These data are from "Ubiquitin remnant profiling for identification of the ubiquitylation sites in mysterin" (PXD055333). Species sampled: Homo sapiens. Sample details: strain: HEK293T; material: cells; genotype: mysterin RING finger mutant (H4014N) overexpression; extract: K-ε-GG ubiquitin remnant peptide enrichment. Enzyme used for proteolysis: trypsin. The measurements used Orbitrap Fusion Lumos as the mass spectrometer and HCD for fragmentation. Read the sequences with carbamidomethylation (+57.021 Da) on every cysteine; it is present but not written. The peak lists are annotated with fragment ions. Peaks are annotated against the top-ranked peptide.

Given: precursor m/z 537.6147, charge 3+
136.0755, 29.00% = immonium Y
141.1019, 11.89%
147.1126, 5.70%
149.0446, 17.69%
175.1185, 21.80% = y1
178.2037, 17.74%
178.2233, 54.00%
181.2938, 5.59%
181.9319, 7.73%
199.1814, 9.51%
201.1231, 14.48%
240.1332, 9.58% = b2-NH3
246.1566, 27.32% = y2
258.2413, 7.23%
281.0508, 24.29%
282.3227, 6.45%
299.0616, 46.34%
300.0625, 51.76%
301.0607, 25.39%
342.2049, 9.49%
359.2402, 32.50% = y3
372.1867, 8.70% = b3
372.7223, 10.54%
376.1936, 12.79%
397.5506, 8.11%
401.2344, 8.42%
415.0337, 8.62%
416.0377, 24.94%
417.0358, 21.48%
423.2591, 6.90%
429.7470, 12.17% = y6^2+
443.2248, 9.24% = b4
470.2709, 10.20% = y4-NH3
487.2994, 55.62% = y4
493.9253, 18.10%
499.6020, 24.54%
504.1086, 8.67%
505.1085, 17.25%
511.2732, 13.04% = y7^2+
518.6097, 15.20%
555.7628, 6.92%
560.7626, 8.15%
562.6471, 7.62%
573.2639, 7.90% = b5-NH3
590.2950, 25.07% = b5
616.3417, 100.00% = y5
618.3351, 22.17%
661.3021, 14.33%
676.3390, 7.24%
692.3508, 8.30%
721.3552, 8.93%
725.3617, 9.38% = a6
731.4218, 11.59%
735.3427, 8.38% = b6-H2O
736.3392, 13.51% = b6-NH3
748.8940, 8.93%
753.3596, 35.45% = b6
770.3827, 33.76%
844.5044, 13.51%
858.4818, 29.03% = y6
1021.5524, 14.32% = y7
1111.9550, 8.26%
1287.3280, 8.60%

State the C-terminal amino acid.
Arginine, symbol R.

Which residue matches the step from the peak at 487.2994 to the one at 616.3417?
The gap comes to 129.0423. The residue that fits is glutamate (E), residue mass 129.0426.

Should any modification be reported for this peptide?
Yes. On the peptide: a diglycine remnant of ubiquitin on K7.

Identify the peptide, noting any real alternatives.
  KQDAFYK[GG]EQLAR [secure, 99%]